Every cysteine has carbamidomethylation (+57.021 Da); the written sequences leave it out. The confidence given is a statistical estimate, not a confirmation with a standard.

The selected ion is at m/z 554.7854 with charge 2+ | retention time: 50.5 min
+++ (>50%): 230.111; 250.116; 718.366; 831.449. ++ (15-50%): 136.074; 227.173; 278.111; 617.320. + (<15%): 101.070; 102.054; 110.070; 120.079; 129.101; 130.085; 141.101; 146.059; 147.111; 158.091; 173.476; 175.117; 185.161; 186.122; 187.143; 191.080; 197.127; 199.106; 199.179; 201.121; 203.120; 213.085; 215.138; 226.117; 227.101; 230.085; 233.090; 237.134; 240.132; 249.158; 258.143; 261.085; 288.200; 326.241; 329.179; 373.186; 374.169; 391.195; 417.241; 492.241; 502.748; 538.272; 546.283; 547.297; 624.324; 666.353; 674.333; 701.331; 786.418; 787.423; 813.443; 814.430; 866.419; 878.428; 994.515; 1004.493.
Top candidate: NYITAEELR
Match confidence: confident
Alternatives: n/a
PTMs: none; Precursor error: +0.2 ppm; Backbone bonds with an ion: 8 of 8; Source protein: Alpha-actinin-4 isoform X2 (ROHU_006210, A0A498MXB9); Protein's organism: Labeo rohita; Measured neutral mass: 1107.556 Da; Order not fixed by the main ion series: none
Peak assignments:
175.117,y1
288.200,y2
417.241,y3
546.283,y4
617.320,y5
718.366,y6
831.449,y7
994.515,y8
278.111,b2
391.195,b3
492.241,b4
158.091,y1-NH3
813.443,y7-H2O
814.430,y7-NH3
261.085,b2-NH3
373.186,b3-H2O
374.169,b3-NH3
250.116,a2
187.143,internal IT-CO
197.127,internal IT-H2O
215.138,internal IT
102.054,imm. E
136.074,imm. Y

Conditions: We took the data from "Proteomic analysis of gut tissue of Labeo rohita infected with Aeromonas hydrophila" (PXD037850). organism=Labeo rohita. Recorded for this sample: material: intestine tissue; treatment: vehicle (PBS injection); time: 48 hours post infection. For digestion, trypsin was used. MS instrument: Orbitrap Fusion | fragmentation: HCD.